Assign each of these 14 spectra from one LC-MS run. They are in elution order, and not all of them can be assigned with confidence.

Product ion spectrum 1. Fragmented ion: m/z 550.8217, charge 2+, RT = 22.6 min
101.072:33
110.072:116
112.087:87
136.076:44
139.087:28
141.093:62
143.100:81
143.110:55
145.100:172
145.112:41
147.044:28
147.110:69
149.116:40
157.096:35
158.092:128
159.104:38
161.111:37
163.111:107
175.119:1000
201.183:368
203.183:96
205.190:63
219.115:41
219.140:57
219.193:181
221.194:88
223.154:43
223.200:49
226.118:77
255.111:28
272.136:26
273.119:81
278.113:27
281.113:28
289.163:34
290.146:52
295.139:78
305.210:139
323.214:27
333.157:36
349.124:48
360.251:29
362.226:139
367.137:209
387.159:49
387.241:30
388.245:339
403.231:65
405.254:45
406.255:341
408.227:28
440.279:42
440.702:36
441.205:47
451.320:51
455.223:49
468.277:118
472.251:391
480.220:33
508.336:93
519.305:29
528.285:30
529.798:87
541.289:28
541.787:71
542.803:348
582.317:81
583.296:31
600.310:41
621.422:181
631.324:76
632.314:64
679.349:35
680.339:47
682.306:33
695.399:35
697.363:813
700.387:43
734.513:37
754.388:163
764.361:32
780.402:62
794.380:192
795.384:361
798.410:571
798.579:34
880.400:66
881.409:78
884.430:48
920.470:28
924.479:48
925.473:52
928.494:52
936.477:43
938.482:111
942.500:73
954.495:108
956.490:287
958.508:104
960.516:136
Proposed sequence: DNHILGK[+304.2054]
Estimated confidence: 0.20
Also possible: DNHLLGK[+304.2054] 0.05; anything else 0.75
I/L variants: identical fragment masses.
Ion assignments (best match): y1 = 451.320, y2 = 508.336, y3 = 621.422, y4 = 734.513, b3 = 367.137, b4 = 480.220, b3-H2O = 349.124, b6-H2O = 632.314, immonium H = 110.072

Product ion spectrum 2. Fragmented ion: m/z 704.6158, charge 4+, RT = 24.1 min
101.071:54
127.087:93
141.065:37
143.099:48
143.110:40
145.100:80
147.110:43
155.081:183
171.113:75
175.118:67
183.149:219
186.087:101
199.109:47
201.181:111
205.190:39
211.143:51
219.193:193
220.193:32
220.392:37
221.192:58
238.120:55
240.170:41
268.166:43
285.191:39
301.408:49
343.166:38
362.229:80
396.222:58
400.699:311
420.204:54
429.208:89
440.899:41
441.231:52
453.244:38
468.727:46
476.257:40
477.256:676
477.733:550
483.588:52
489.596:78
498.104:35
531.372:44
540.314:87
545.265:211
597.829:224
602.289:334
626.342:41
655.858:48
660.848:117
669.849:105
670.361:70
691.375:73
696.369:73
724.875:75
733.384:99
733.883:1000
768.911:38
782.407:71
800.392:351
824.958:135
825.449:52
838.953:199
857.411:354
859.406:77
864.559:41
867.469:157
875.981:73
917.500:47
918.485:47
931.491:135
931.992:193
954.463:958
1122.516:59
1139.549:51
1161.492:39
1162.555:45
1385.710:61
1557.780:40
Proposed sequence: [+304.2054]-GDP[+15.9949]GK[+304.2054]DGSAGPIGQPGPTGPSGER
Estimated confidence: 0.75
Also possible: anything else 0.25
Ion assignments: y1 = 175.118, y5 = 545.265, y6 = 602.289, y8 = 800.392, y8²⁺ = 400.699, y9 = 857.411, y9²⁺ = 429.208, y10 = 954.463, y10²⁺ = 477.733, y12 = 1139.549, b1 = 362.229, b2 = 477.256, b5²⁺ = 540.314, b6²⁺ = 597.829, b7²⁺ = 626.342, b8²⁺ = 669.849, b10²⁺ = 733.883, b11²⁺ = 782.407, b12²⁺ = 838.953, b13²⁺ = 867.469, b14²⁺ = 931.491, y3-H2O = 343.166, y9-H2O²⁺ = 420.204, y10-H2O²⁺ = 468.727, y12-NH3 = 1122.516, b8-H2O²⁺ = 660.848, b9-H2O²⁺ = 696.369, b10-H2O²⁺ = 724.875, internal GP-CO = 127.087, internal GP = 155.081, internal IG = 171.113, internal PI-CO = 183.149, internal GQ = 186.087, internal PT = 199.109, internal PI = 211.143, internal GPI = 268.166, internal PIGQ = 396.222, immonium Q = 101.071, b14²⁺ isotope = 931.992

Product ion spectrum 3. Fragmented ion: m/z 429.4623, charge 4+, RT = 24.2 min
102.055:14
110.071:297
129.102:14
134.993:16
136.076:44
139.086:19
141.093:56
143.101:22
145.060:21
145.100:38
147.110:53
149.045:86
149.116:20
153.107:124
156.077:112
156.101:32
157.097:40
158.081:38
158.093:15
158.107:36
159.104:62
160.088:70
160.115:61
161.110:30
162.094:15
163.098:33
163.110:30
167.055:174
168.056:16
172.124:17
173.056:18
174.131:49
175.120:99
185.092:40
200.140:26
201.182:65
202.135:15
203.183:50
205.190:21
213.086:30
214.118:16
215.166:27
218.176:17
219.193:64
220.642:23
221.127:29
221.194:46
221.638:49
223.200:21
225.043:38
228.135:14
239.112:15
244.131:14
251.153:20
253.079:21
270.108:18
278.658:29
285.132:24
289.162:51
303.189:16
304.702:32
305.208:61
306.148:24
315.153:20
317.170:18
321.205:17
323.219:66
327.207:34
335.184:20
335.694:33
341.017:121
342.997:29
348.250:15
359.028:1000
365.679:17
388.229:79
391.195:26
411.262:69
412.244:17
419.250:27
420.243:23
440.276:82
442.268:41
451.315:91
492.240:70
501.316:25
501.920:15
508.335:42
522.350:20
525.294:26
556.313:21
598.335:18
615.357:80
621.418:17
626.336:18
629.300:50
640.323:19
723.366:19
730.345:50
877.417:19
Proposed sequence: [+304.2054]-PDGYTFTHTSER
Estimated confidence: 0.80
Also possible: anything else 0.20
Ion assignments: y1 = 175.120, y3 = 391.195, y4 = 492.240, y5 = 629.300, y5²⁺ = 315.153, y6 = 730.345, y6²⁺ = 365.679, y7 = 877.417, y1-NH3 = 158.093, y5-H2O²⁺ = 306.148, b3-H2O = 556.313, immonium E = 102.055, immonium H = 110.071, immonium Y = 136.076

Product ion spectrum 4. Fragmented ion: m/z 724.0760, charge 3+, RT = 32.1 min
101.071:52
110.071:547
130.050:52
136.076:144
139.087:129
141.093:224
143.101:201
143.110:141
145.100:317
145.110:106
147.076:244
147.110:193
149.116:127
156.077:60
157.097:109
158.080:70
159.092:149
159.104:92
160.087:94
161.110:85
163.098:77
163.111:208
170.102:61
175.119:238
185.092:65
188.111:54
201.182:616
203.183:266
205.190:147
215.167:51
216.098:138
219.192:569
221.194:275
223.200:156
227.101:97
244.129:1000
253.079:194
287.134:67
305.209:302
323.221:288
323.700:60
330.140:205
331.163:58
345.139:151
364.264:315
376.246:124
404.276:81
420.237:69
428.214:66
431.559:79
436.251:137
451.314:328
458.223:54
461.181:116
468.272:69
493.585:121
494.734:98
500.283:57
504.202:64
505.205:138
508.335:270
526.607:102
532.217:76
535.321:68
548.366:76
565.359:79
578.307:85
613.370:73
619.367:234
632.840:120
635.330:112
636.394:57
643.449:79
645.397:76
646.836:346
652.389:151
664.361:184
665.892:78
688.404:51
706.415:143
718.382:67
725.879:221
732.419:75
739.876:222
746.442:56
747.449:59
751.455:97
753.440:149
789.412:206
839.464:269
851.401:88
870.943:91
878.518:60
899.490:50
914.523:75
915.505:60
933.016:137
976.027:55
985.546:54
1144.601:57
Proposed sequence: [+304.2054]-MVEPHK[+304.2054]PELPVER with an M+1 precursor
Estimated confidence: 0.85
Also possible: anything else 0.15
Explained intensity: 13%
Ion assignments: y1 = 175.119, y4 = 500.283, y5 = 613.370, y7 = 839.464, y7²⁺ = 420.237, y10²⁺ = 753.440, b1 = 436.251, b2 = 535.321, b3 = 664.361, b6²⁺ = 665.892, y2-NH3 = 287.134, immonium H = 110.071

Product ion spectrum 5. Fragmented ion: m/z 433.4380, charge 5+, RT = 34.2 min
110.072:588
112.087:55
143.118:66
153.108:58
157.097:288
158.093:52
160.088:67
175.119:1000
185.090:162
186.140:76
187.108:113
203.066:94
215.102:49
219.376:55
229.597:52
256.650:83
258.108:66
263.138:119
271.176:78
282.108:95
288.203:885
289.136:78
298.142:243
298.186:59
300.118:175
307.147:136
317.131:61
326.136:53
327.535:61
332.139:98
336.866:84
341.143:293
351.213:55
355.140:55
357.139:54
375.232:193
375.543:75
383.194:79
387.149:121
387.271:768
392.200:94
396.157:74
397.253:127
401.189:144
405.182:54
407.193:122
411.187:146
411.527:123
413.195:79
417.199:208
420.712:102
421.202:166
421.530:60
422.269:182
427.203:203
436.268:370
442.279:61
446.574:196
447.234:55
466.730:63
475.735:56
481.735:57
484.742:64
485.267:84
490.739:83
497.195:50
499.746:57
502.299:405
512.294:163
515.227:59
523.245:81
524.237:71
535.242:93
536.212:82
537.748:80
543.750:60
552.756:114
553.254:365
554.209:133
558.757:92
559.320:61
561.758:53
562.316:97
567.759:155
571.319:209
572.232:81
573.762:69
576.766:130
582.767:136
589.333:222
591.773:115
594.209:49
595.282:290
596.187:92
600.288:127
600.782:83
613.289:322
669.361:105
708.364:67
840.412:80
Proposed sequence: [+304.2054]-LRAPEHDVDAELHSIR with an M+1 precursor
Estimated confidence: 0.99
Explained intensity: 28%
Ion assignments: y1 = 175.119, y2 = 288.203, y3 = 375.232, y4 = 512.294, y4²⁺ = 256.650, b5²⁺ = 436.268, b6³⁺ = 336.866, b7²⁺ = 562.316, b9²⁺ = 669.361, b9³⁺ = 446.574, y1-NH3 = 158.093, y2-NH3 = 271.176, immonium H = 110.072, immonium R-NH3 = 112.087

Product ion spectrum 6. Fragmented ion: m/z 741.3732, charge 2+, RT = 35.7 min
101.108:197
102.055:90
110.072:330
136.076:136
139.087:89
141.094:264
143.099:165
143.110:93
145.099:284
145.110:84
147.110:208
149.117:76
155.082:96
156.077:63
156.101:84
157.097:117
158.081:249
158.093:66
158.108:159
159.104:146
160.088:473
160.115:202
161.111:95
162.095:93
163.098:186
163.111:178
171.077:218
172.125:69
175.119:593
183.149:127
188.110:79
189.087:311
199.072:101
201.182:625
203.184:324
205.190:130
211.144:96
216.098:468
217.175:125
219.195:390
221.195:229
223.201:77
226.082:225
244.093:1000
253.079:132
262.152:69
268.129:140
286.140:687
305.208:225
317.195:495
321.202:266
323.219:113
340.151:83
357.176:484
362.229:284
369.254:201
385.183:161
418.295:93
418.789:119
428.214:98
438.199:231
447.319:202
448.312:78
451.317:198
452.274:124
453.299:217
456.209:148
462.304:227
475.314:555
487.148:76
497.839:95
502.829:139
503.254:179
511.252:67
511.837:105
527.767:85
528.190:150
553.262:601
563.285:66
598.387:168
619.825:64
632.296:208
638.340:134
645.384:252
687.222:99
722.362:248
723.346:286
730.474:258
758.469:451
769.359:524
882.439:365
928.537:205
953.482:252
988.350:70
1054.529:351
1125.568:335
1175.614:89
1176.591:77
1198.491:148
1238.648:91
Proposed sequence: NELATALHEADAAR
Estimated confidence: 0.99
Explained intensity: 31%
Ion assignments: y1 = 175.119, y3 = 317.195, y5 = 503.254, y6 = 632.296, y7 = 769.359, y7²⁺ = 385.183, y8 = 882.439, y9 = 953.482, y10 = 1054.529, y10²⁺ = 527.767, y11 = 1125.568, y11²⁺ = 563.285, y12 = 1238.648, y12²⁺ = 619.825, b2 = 244.093, b3 = 357.176, b4 = 428.214, y1-NH3 = 158.093, b2-H2O = 226.082, b3-NH3 = 340.151, b5-H2O = 511.252, a2 = 216.098, immonium E = 102.055, immonium H = 110.072

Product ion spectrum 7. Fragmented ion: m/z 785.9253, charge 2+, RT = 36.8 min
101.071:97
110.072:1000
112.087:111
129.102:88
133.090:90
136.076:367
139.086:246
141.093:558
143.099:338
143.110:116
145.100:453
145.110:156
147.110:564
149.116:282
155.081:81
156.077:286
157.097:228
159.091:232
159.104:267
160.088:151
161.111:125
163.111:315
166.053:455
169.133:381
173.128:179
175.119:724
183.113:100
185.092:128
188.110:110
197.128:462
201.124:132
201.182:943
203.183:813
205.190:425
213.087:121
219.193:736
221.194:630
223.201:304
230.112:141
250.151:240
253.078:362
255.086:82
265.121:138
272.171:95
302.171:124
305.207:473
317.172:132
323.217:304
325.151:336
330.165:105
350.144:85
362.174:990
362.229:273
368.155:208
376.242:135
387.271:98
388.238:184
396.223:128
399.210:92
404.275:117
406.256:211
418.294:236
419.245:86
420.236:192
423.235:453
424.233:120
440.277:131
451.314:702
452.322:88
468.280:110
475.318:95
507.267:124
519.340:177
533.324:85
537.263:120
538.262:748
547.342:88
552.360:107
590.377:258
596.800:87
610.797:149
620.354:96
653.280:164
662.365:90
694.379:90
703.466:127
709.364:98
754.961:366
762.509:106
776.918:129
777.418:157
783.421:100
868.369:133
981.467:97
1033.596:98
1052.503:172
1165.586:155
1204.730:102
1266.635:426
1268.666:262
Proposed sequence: [+304.2054]-TLALSQN[+0.9840]N[+0.9840]FTR
Estimated confidence: 0.98
Explained intensity: 16%
Ion assignments: y1 = 175.119, y3 = 423.235, y4 = 538.262, y5 = 653.280, y7 = 868.369, y8 = 981.467, y9 = 1052.503, y10 = 1165.586, b1 = 406.256, b2 = 519.340, b3 = 590.377, b4 = 703.466, b7 = 1033.596, precursor-H2O²⁺ = 776.918, precursor-NH3²⁺ = 777.418, immonium Q = 101.071, immonium R-NH3 = 112.087

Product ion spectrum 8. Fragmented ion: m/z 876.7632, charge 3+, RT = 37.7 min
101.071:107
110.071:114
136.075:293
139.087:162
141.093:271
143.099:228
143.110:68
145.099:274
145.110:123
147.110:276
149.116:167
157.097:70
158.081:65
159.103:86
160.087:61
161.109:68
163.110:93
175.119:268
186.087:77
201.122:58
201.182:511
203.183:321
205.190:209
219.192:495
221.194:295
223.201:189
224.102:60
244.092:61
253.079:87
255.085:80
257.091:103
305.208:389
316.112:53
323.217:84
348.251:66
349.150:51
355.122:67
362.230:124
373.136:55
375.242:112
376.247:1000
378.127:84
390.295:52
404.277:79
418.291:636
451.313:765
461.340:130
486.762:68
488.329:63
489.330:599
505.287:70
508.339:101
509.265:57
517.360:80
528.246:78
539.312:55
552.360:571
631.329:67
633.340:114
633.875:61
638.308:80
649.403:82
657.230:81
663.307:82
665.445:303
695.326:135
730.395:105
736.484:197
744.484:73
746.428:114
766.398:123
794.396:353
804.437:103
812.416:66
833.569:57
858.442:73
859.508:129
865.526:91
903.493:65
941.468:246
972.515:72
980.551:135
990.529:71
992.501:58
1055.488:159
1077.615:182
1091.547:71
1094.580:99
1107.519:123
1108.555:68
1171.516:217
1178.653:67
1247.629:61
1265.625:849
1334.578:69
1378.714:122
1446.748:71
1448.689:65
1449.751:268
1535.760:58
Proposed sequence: [+304.2054]-GM[+15.9949]EGVFN[+0.9840]DYGQQDEALTK[+304.2054] with an M+1 precursor
Estimated confidence: 0.85
Also possible: anything else 0.15
Explained intensity: 29%
Ion assignments: y1 = 451.313, y2 = 552.360, y3 = 665.445, y4 = 736.484, y5 = 865.526, y6 = 980.551, b1 = 362.230, b2 = 509.265, b3 = 638.308, b4 = 695.326, b5 = 794.396, b6 = 941.468, b8 = 1171.516, b9 = 1334.578, b4-CH4SO = 631.329, b5-CH4SO = 730.395, b8-CH4SO = 1107.519, a5 = 766.398, internal DEA = 316.112, internal YGQ = 349.150, internal FN[+0.9840]D = 378.127, immonium Q = 101.071, immonium Y = 136.075, intact tag = 305.208

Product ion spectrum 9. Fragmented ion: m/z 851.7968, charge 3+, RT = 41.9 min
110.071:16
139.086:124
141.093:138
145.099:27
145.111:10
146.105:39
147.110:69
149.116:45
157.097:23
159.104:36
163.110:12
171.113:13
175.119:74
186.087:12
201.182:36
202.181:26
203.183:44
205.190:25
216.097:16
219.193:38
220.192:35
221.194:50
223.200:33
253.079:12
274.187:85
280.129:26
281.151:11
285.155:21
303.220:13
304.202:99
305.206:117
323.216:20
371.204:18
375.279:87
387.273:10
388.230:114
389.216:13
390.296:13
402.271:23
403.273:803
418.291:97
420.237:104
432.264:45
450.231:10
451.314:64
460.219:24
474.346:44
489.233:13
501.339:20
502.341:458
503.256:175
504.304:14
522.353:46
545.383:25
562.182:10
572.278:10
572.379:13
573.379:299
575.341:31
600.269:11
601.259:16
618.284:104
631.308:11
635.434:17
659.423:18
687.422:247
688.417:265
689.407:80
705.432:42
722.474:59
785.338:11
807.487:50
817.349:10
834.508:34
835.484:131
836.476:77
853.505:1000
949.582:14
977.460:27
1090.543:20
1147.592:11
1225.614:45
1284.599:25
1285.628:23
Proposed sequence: [+304.2054]-DPC[+71.0371]TQGIGLENTNISLAK[+304.2054]
Estimated confidence: 0.35
Also possible: anything else 0.65
Ion assignments: y1 = 451.314, y2 = 522.353, y3 = 635.434, y4 = 722.474, y6 = 949.582, b1 = 420.237, b6 = 977.460, b7 = 1090.543, y4-NH3 = 705.432

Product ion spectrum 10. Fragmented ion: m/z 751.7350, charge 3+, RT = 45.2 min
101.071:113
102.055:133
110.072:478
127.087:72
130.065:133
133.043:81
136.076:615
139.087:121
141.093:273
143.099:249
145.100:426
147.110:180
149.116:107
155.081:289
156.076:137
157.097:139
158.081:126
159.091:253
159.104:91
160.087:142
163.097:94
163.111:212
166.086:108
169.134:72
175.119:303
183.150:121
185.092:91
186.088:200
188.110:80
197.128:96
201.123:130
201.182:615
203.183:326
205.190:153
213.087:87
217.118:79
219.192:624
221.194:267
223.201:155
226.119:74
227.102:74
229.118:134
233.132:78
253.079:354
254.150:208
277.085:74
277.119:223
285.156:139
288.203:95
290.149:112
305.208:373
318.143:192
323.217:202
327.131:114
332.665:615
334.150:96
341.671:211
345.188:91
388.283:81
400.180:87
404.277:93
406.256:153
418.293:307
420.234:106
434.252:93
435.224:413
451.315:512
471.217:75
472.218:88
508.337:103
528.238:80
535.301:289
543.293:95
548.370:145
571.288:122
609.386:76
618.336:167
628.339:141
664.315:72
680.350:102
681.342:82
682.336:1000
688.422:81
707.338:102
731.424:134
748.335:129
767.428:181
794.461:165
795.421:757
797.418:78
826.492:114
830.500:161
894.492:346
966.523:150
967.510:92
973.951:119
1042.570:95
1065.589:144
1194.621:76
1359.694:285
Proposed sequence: [+304.2054]-TEM[+15.9949]IVPGYTDK[+304.2054]VEF
Estimated confidence: 0.99
Explained intensity: 27%
Ion assignments: y1 = 166.086, y4 = 826.492, y6 = 1042.570, y9 = 1359.694, y9²⁺ = 680.350, b1 = 406.256, b2 = 535.301, b3 = 682.336, b4 = 795.421, b5 = 894.492, y2-H2O = 277.119, b3-CH4SO = 618.336, b3-H2O = 664.315, b4-CH4SO = 731.424, a4 = 767.428, internal VPG = 254.150, internal PGY = 318.143, immonium E = 102.055, immonium Y = 136.076

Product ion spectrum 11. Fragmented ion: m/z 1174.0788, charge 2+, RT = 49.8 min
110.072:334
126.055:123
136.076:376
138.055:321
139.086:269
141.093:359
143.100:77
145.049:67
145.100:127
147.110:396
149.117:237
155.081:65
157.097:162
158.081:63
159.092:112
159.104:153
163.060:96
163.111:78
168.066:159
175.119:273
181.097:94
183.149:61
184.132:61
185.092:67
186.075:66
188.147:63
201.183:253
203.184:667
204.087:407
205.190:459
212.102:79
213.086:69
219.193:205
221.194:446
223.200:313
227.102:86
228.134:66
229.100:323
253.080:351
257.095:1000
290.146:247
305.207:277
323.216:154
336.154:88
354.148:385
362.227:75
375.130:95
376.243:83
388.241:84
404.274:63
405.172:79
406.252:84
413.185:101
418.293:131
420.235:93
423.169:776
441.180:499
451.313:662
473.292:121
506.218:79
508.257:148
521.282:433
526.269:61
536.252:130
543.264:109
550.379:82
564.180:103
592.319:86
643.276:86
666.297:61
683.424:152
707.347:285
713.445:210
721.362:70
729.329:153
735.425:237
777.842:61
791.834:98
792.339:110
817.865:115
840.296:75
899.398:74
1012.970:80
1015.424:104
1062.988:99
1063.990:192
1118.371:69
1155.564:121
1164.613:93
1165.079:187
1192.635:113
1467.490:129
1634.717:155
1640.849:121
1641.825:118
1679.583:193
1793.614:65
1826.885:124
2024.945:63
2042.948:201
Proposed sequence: [+304.2054]-TDADTFAEWGVDYVK[+304.2054] with a sodium ion in place of a proton (+21.982 Da) (unlocalised)
Estimated confidence: 0.90
Ion assignments: y1 = 451.313, y2 = 550.379, y3 = 713.445, y7 = 1192.635, y11 = 1640.849, y13 = 1826.885, b1 = 406.252, b2 = 521.282, b3 = 592.319, b4 = 707.347, b8 = 1155.564, b12 = 1634.717, precursor-H2O²⁺ = 1165.079, immonium Y = 136.076, immonium W = 159.092

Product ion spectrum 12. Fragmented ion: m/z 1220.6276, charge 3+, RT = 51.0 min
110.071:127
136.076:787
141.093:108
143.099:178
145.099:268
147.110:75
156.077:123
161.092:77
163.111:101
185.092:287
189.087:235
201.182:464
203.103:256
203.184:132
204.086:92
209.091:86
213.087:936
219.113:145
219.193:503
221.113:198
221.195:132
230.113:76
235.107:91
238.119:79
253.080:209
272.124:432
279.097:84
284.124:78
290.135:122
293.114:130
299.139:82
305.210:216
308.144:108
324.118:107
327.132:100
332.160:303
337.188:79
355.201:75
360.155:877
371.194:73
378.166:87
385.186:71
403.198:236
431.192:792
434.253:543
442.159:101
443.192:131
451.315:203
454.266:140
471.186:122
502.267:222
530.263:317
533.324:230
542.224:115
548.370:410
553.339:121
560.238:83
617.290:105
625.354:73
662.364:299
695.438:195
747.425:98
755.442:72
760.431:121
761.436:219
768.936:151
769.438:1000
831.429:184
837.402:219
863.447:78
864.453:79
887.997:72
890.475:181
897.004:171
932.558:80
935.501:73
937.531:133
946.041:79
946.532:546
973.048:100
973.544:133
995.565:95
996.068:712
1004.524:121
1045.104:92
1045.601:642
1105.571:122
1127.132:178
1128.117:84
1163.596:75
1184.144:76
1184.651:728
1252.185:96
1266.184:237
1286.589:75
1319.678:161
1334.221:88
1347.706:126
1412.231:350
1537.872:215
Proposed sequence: [+304.2054]-EVEVENTK[+304.2054]PGTVVVYDYYEPDFAVSTT
Estimated confidence: 0.99
Explained intensity: 63%
Ion assignments: y2 = 221.113, y3 = 308.144, y8 = 837.402, b1 = 434.253, b2 = 533.324, b3 = 662.364, b4 = 761.436, b5 = 890.475, b6 = 1004.524, b7 = 1105.571, b8 = 1537.872, b8²⁺ = 769.438, b11²⁺ = 897.004, b12²⁺ = 946.532, b13²⁺ = 996.068, b14²⁺ = 1045.601, b15²⁺ = 1127.132, b16²⁺ = 1184.651, b17²⁺ = 1266.184, b18²⁺ = 1347.706, b19²⁺ = 1412.231, y2-H2O = 203.103, y3-H2O = 290.135, y21-H2O²⁺ = 1319.678, b8-H2O²⁺ = 760.431, b11-H2O²⁺ = 887.997, b12-H2O²⁺ = 937.531, internal ST-CO = 161.092, internal PD-CO = 185.092, internal ST = 189.087, internal PD = 213.087, internal FA = 219.113, internal YD = 279.097, internal YE = 293.114, internal YY-CO = 299.139, internal YY = 327.132, internal PGTV = 355.201, internal PDF = 360.155, internal VYD = 378.166, internal PDFA = 431.192, internal YDY = 442.159, internal PGTVV = 454.266, internal PDFAV = 530.263, internal PDFAVS = 617.290, immonium Y = 136.076

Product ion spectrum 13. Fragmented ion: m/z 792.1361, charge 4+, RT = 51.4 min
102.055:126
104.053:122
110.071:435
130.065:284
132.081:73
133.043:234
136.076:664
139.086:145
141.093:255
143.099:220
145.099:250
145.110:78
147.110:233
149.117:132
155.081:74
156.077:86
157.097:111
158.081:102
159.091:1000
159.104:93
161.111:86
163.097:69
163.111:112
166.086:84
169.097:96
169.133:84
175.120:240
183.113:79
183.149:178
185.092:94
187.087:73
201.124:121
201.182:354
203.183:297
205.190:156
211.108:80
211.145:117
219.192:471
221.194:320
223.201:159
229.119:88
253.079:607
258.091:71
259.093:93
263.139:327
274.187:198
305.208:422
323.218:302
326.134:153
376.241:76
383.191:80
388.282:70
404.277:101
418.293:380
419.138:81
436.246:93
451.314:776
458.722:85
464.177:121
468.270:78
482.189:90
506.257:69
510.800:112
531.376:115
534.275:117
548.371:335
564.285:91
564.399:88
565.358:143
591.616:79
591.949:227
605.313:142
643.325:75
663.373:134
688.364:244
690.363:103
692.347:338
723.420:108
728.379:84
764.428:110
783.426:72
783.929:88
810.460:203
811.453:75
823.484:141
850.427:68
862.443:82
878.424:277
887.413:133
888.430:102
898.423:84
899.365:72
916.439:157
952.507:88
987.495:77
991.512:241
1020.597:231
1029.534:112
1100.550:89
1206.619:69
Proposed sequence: [+304.2054]-SGDQWLWGGN[+0.9840]SSYC[+57.0215]LEPISGTNK[+304.2054]
Estimated confidence: 0.75
Also possible: [+304.2054]-SGDQWLWGGNSSYC[+57.0215]LEPISGTNK[+304.2054] with an M+1 precursor 0.15
The extra dalton could be deamidation or an isotope peak.
Ion assignments (best match): y1 = 451.314, y2 = 565.358, y4 = 723.420, y5 = 810.460, y7 = 1020.597, y7²⁺ = 510.800, b3 = 564.285, b4 = 692.347, b5 = 878.424, b6 = 991.512, a5 = 850.427, immonium E = 102.055, immonium C(cam) = 133.043, immonium Y = 136.076, immonium W = 159.091, intact tag = 305.208

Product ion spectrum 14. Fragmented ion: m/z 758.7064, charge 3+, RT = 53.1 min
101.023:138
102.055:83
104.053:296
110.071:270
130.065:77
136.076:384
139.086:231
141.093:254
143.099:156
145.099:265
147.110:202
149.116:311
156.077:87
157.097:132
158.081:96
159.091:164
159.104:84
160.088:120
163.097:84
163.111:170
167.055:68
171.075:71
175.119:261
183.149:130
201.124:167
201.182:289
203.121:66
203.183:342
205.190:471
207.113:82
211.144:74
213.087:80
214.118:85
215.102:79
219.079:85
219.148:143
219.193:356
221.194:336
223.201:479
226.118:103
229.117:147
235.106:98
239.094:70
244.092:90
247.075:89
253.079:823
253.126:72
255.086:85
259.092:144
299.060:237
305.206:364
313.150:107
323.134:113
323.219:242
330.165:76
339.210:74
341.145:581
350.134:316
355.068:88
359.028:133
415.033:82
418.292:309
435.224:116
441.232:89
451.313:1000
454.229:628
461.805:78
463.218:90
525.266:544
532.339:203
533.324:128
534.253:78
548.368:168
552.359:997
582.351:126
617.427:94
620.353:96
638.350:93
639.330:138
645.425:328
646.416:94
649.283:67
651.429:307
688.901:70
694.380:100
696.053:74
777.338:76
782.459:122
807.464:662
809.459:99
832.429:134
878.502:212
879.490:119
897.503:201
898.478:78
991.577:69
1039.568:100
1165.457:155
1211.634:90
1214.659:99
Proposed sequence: YADIADQSADDLVDMVTK[+304.2054]
Estimated confidence: 0.99
Explained intensity: 23%
Ion assignments: y1 = 451.313, y2 = 552.359, y3 = 651.429, y4 = 782.459, y5 = 897.503, b2 = 235.106, b3 = 350.134, b4 = 463.218, b5 = 534.253, b6 = 649.283, b7 = 777.338, b11 = 1165.457, y5-H2O = 879.490, a2 = 207.113, a4 = 435.224, immonium M = 104.053, immonium Y = 136.076

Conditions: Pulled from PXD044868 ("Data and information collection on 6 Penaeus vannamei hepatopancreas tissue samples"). Species: Penaeus vannamei. The sample: material: hepatopancreas; treatment: white spot syndrome virus infection; time: 12 h post infection. Digestion: trypsin. Measured on Q Exactive HF.